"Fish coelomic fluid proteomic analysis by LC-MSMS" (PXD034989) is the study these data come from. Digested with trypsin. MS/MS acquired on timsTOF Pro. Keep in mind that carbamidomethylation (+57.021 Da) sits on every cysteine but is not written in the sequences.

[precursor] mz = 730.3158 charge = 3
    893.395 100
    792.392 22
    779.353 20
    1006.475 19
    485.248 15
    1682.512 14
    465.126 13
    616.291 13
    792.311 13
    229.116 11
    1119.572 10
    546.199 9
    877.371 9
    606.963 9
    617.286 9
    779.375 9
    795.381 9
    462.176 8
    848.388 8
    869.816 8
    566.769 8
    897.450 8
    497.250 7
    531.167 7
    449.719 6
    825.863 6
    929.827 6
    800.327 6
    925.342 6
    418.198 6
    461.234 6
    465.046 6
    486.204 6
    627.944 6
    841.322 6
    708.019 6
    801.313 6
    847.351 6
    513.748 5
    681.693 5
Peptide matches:
1. DLDSDM(+15.99)VMM(+15.99)LINYMYFR - 0.75
2. DLDSDM(+15.99)VM(+15.99)MLINYMYFR - 0.15
3. DLDSDMVM(+15.99)M(+15.99)LINYMYFR - 0.05
Observed mass: 2187.926 Da
Fragment assignments, taking the likeliest candidate:
485.248: y3+
616.291: y4+
779.353: y5+
893.395: y6+
1006.475: y7+
1119.572: y8+
229.116: b2+
546.199: b5+
792.311: b7+
465.126: int(DSDM(+15.99))